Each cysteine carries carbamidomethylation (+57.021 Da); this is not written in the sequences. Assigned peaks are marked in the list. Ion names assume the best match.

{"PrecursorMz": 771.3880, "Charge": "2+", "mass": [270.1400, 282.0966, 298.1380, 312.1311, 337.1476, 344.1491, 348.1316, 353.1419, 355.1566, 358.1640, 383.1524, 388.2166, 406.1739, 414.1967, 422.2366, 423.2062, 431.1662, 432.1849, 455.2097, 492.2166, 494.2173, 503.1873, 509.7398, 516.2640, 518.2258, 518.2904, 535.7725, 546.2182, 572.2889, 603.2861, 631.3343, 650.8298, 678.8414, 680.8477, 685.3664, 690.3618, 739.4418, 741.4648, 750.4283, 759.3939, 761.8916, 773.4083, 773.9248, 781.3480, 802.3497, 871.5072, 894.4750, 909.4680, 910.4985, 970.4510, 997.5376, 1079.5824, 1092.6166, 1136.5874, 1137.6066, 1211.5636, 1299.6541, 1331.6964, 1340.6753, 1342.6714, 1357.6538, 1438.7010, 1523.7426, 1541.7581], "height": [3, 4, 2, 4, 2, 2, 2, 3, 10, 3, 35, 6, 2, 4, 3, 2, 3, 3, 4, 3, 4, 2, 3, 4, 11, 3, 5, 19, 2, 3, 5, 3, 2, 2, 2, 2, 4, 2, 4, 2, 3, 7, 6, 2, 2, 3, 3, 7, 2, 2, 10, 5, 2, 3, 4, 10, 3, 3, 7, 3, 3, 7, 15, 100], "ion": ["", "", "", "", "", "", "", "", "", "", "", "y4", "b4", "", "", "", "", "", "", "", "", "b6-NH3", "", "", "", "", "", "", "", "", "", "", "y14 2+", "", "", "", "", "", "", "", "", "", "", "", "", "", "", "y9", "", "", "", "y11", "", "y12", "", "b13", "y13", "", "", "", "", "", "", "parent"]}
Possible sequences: {"NAGYGGLGLSIEGPSK plus a sodium ion in place of a proton (+21.982 Da), site not determined": 0.40, "something else": 0.60}

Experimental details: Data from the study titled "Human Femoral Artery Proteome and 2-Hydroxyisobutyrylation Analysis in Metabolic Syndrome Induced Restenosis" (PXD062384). Source organism: Homo sapiens. Protease used: trypsin. Mass spectrometer: timsTOF Pro. Note that fragments of known charge are reported as if singly charged.